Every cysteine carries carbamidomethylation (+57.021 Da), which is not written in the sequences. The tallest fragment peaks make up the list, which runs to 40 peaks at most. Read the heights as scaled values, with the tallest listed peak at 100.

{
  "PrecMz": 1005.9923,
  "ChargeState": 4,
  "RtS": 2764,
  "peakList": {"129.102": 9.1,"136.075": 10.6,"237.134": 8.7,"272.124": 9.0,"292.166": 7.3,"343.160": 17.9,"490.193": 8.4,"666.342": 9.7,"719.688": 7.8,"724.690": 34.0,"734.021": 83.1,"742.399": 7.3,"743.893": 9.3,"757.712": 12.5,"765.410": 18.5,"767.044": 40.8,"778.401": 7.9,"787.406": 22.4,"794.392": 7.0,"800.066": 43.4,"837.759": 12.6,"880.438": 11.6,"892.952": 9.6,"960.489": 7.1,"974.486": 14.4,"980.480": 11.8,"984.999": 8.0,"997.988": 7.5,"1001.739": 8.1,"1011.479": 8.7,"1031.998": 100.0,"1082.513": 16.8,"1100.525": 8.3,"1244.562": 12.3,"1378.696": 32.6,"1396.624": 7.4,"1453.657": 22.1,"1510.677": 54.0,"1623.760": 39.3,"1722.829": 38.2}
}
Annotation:
666.342: y6
765.410: y7
880.438: y8
1011.479: y9
1082.513: y10
1396.624: y13
1453.657: y14
1510.677: y15
1623.760: y16
1722.829: y17
743.893: b13 2+
787.406: b14 2+
892.952: b16 2+
974.486: b17 2+
1031.998: b18 2+
1100.525: b19 2+
734.021: b19 3+
767.044: b20 3+
800.066: b21 3+
837.759: b22 3+
980.480: b27 3+
778.401: b14-H2O 2+
1001.739: parent-NH3 4+
237.134: internal HV
490.193: internal PNYD
136.075: imm Y
Peptide matches: {"[Carbamyl]-TFRTERPVNSAALSPNYDHVVLGGGQEAMDVTTTSTR": "90%"}
Chemical formula: C169H270N52O60S
Calculated monoisotopic mass: 4019.9396 Da
Bond coverage: 16 of 36
Precursor neutral mass: 4019.940 Da

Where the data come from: The sample derives from Homo sapiens. Experimental condition: clinical group: histologically normal; time: fetal; material: testis; extract: basic reversed-phase peptide fractionation; method: basic reversed-phase fractionation, LTQ Orbitrap Elite; fraction: 06. The enzyme used for digestion was trypsin. Which fragmentation method? HCD.